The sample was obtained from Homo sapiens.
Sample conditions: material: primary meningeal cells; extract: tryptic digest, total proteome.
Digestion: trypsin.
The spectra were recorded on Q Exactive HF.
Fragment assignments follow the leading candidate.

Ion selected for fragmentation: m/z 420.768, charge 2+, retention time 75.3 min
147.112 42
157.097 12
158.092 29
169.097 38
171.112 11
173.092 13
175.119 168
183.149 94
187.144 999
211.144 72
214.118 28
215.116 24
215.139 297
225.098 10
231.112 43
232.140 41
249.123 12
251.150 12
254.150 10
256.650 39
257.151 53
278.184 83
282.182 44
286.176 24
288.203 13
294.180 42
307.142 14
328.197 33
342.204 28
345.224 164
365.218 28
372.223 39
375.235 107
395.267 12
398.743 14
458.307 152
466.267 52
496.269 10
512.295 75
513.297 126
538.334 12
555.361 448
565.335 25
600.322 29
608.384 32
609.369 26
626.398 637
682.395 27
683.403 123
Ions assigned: 158.092 (y1-NH3+); 169.097 (int. AP); 171.112 (int. IG); 175.119 (y1+); 183.149 (int. PI-CO); 187.144 (a2+); 211.144 (int. PI); 215.116 (y2-NH3+); 215.139 (b2+); 232.140 (y2+); 278.184 (y5++); 282.182 (int. IAP); 286.176 (b3+); 328.197 (y3-NH3+); 345.224 (y3+); 365.218 (b4-H2O+); 395.267 (int. IAPI); 458.307 (y4+); 538.334 (y5-NH3+); 555.361 (y5+); 609.369 (y6-NH3+); 626.398 (y6+)
Rank 1: TIAPIIGR (99%)
Theoretical neutral mass: 839.5229 Da
Backbone bonds with an ion: 6 of 7
Protein: Cell division cycle 5-like protein (CDC5L, Q99459)
Taxon: Homo sapiens
Neutral mass: 839.521 Da